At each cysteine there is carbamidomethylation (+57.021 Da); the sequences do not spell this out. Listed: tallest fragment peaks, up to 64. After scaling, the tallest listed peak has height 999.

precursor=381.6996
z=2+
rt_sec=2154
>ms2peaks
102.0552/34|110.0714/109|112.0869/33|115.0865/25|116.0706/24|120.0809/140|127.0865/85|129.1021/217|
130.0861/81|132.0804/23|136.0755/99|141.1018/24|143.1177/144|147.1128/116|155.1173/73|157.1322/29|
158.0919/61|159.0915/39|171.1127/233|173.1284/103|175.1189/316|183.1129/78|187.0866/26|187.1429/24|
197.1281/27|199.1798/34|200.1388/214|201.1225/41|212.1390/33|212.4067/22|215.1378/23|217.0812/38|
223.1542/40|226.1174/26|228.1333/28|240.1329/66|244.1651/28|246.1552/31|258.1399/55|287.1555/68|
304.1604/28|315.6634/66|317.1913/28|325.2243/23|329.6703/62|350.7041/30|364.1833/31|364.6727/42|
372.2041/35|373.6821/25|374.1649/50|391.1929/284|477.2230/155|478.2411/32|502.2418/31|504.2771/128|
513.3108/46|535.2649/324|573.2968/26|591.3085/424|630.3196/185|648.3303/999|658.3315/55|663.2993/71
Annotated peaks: y1 +R 175.1189; y4 +ATM 478.2411; y5 +G 535.2649; b2 +NL 228.1333; y1-17 158.0919; a2 200.1388; immonium R-17 112.0869
Best candidate: NLGATMR
ID confidence: 95%
Other candidates: -
Mods: none; Molecular formula: C30H55N11O10S; Calculated mass: 761.3854 Da; Bonds covered: 3 of 6; Protein: Collagen alpha-4(VI) chain (Col6a4, A2AX52); Residues: 1860-1866; Residues whose order the peaks leave open: N1-L2, A4-M6

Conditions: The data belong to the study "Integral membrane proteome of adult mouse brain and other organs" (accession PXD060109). Derived from Mus musculus. Sample conditions: genotype: wild type; material: spleen; extract: integral membrane fraction (carbonate-extracted); time: adult. The peptides result from digestion with trypsin.